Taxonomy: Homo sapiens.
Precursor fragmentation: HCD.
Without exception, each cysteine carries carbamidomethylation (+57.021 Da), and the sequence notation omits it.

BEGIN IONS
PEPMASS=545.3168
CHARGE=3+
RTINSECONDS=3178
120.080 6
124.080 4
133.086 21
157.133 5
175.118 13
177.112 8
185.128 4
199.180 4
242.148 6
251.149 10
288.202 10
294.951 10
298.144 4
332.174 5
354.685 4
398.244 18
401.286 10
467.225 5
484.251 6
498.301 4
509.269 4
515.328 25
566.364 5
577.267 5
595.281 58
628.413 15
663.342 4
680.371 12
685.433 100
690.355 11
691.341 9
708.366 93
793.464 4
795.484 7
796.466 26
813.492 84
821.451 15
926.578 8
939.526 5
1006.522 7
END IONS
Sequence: LHSEQLLQGLNLLR (99%)
Modifications: none; Calculated monoisotopic mass: 1632.9311 Da; Bond coverage: 11 of 13; Observed mass: 1632.929 Da; Residues whose order the peaks leave open: L1-H2, S3-E4
Annotated peaks:
175.118 y1
242.148 internal QL
251.149 b2
288.202 y2
298.144 b5(2+)
354.685 b6(2+)
401.286 y3
467.225 b4
498.301 y4-NH3
515.328 y4
577.267 b5-H2O
595.281 b5
628.413 y5
680.371 a6
685.433 y6
690.355 b6-H2O
691.341 b6-NH3
708.366 b6
796.466 y7-NH3
813.492 y7
821.451 b7
926.578 y8
1006.522 b9